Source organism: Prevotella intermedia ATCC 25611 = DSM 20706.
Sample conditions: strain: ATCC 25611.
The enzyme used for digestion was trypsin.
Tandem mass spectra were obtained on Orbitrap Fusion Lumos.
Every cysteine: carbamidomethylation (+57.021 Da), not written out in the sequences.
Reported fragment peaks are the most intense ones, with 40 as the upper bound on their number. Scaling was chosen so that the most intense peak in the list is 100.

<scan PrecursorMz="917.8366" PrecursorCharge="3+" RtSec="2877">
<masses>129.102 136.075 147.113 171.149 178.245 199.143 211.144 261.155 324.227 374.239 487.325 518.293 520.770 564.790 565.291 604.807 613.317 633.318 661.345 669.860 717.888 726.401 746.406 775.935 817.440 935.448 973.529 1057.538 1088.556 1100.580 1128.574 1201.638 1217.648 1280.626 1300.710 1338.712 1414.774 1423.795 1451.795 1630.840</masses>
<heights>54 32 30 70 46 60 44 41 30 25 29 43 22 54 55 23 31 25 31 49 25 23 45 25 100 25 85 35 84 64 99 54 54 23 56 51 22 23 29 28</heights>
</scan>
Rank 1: IRGGSSLNASNAPLIVIDGVALDNTGVK
Conf.: 0.90
Modified residues: none
Molecular formula: C118H203N35O40
Monoisotopic mass: 2750.4927 Da
Precursor mass error: -1.7 ppm
Share of listed intensity explained: 73%
Residues whose order the peaks leave open: I1-N11, G19-V20, N24-V27
Fragment matches:
129.102  y1-H2O
147.113  y1
211.144  internal PL
324.227  internal PLI
518.293  y5
564.790  b12^2+
565.291  b12^2+ 13C
604.807  b13-NH3^2+
613.317  b13^2+
633.318  y6
661.345  b14-NH3^2+
669.860  b14^2+
717.888  b15-NH3^2+
726.401  b15^2+
746.406  y7
775.935  b16^2+
817.440  y8
973.529  y10
1057.538  b11
1088.556  y11
1100.580  a12
1128.574  b12
1201.638  y12
1300.710  y13
1338.712  b14
1423.795  a15
1451.795  b15